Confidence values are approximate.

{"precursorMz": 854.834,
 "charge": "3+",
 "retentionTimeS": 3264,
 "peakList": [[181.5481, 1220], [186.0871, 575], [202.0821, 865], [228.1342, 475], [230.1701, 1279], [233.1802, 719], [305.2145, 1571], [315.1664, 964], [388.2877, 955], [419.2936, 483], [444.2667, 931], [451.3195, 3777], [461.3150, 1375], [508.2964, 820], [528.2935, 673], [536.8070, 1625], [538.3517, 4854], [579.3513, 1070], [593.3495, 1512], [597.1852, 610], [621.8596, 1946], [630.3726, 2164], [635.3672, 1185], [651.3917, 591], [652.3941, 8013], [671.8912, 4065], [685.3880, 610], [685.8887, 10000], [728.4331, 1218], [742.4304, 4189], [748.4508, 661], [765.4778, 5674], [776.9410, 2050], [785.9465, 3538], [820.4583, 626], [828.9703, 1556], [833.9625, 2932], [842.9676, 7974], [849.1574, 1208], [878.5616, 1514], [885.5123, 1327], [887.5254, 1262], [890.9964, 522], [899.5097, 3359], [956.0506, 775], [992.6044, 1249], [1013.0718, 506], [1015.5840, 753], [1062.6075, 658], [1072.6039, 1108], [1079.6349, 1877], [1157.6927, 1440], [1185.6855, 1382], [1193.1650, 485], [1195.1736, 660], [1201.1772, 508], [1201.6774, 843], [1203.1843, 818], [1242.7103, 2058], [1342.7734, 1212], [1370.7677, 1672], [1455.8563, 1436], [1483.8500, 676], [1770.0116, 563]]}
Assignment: (tmtpro)-RPTVEQGLGQLSNLLNSK(tmtpro) (0.99)
Mods: a TMTpro tag on the N-terminus and a TMTpro tag on K18 | Calculated monoisotopic mass: 2561.4786 Da | Bond coverage: 14 of 17 | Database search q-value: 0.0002 | Stretches of unproven order: P2-E5
Peak identities: 186.0871 = int(QG), 202.0821 = int(SN), 228.1342 = int(NL), 305.2145 = tag ion, 315.1664 = int(LSN), 444.2667 = b5++, 451.3195 = y1, 461.3150 = b1, 508.2964 = b6++, 528.2935 = b7-NH3++, 536.8070 = b7++, 538.3517 = y2, 593.3495 = b8++, 621.8596 = b9++, 635.3672 = y3-NH3, 652.3941 = y3, 685.8887 = b10++, 742.4304 = b11++, 748.4508 = y4-NH3, 765.4778 = y4, 776.9410 = b12-H2O++, 785.9465 = b12++, 833.9625 = b13-H2O++, 842.9676 = b13++, 849.1574 = precursor-NH3+++, 878.5616 = y5, 887.5254 = b5, 890.9964 = b14-NH3++, 899.5097 = b14++, 956.0506 = b15++, 992.6044 = y6, 1013.0718 = b16++, 1015.5840 = b6, 1062.6075 = y7-NH3, 1072.6039 = b7, 1079.6349 = y7, 1157.6927 = a8, 1185.6855 = b8, 1242.7103 = b9, 1342.7734 = a10, 1370.7677 = b10, 1455.8563 = a11, 1483.8500 = b11

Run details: Organism(s): Mus musculus. Recorded for this sample: material: cerebellum; tmt mix: wild type and Fmr1 knockout. Proteins were proteolysed with trypsin. Instrument used: Orbitrap Eclipse. Fragmentation used: HCD.